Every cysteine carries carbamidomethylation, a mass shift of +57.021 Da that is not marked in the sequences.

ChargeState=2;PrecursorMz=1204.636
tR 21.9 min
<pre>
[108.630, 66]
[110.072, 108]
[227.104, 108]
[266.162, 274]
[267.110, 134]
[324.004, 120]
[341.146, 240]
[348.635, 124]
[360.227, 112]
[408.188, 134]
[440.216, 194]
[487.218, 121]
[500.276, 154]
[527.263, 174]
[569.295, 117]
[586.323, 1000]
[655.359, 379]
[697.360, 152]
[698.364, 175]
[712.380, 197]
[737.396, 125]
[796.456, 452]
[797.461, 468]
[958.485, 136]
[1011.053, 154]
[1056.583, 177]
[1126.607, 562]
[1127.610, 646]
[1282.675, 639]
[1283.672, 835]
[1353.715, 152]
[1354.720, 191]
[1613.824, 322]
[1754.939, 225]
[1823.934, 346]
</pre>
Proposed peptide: FLEHKGPVFAPPYEPLPENVK (fairly high, 90%)
Calculated monoisotopic mass: 2407.2576 Da | Matched intensity: 76% | Bond coverage: 8 of 20 | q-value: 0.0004 | From protein: DNA topoisomerase 1 (TOP1, P11387) | Observed mass: 2407.257 Da | Residues whose order the peaks leave open: F1-H4, P7-F9, P11-E14, P15-L16, P17-E18, N19-K21
Fragment assignments:
110.072: immonium H
227.104: int EP
266.162: int HK
267.110: int EH
341.146: int PEN
360.227: y3
440.216: int PENV
487.218: int PPYE
527.263: b4
569.295: y5-17
586.323: y5
655.359: b5
697.360: int PPYEPL
712.380: b6
796.456: y7
797.461: y7 M+1
1126.607: b10
1127.610: b10 M+1
1282.675: y11
1283.672: y11 M+1
1353.715: y12
1354.720: y12 M+1

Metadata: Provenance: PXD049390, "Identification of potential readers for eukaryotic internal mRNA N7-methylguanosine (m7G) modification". Organism: Homo sapiens. The study looks for proteins that preferentially bind internal N7-methylguanosine (m7G) in mRNA. Biotinylated in vitro transcribed RNA probes carrying unmodified G or m7G were incubated with HepG2 cell lysate, and the streptavidin pull-downs were analysed by gel-fractionated protein mass spectrometry, one sample per probe split into 10 gel bands. Sample details: strain: HepG2; material: cell lysate; extract: biotinylated RNA probe streptavidin pull-down; fraction: gel band 03. Proteolytic enzyme: trypsin. For these measurements the instrument was Orbitrap Fusion Lumos.